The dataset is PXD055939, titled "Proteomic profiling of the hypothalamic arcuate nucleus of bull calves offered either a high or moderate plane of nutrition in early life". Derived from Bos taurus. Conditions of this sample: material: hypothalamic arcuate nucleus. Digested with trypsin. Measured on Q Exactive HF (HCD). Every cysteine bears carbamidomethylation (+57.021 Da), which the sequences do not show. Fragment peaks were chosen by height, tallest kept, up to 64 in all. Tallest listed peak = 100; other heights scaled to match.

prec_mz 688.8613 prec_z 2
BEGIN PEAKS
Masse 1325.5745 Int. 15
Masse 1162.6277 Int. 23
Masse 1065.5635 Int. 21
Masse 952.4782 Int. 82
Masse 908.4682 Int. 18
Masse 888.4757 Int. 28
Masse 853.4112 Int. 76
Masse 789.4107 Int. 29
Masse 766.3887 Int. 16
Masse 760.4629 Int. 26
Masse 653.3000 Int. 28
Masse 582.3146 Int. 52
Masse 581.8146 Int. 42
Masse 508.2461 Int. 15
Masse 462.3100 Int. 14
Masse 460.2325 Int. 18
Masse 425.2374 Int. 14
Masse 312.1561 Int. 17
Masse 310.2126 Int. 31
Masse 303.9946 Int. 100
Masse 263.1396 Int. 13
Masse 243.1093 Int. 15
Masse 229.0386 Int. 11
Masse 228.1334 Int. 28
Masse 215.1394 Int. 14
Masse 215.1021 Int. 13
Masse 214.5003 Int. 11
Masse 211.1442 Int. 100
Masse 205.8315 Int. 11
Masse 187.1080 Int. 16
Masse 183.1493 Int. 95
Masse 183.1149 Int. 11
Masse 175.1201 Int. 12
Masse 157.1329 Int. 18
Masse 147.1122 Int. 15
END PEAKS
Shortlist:
  VDPLVSLMM[Oxidation]VEK: more likely than not, 65%
  VDPLVSLM[Oxidation]MVEK: less likely, 35%
Source protein: 26S proteasome regulatory subunit 8 (PSMC5, P62194); Position in protein: 131-142; Measured neutral mass: 1375.708 Da
Annotation (top candidate):
BEGIN PEAKS
Masse 1325.5745 Int. 15 [?]
Masse 1162.6277 Int. 23 [y10]
Masse 1065.5635 Int. 21 [y9]
Masse 952.4782 Int. 82 [y8]
Masse 908.4682 Int. 18 [?]
Masse 888.4757 Int. 28 [?]
Masse 853.4112 Int. 76 [y7]
Masse 789.4107 Int. 29 [y7-64]
Masse 766.3887 Int. 16 [y6]
Masse 760.4629 Int. 26 [?]
Masse 653.3000 Int. 28 [y5]
Masse 582.3146 Int. 52 [y10^2 13C]
Masse 581.8146 Int. 42 [y10^2]
Masse 508.2461 Int. 15 [?]
Masse 462.3100 Int. 14 [?]
Masse 460.2325 Int. 18 [?]
Masse 425.2374 Int. 14 [b4]
Masse 312.1561 Int. 17 [b3]
Masse 310.2126 Int. 31 [internal PLV]
Masse 303.9946 Int. 100 [?]
Masse 263.1396 Int. 13 [?]
Masse 243.1093 Int. 15 [?]
Masse 229.0386 Int. 11 [?]
Masse 228.1334 Int. 28 [?]
Masse 215.1394 Int. 14 [?]
Masse 215.1021 Int. 13 [b2]
Masse 214.5003 Int. 11 [?]
Masse 211.1442 Int. 100 [?]
Masse 205.8315 Int. 11 [?]
Masse 187.1080 Int. 16 [a2]
Masse 183.1493 Int. 95 [?]
Masse 183.1149 Int. 11 [?]
Masse 175.1201 Int. 12 [?]
Masse 157.1329 Int. 18 [?]
Masse 147.1122 Int. 15 [y1]
END PEAKS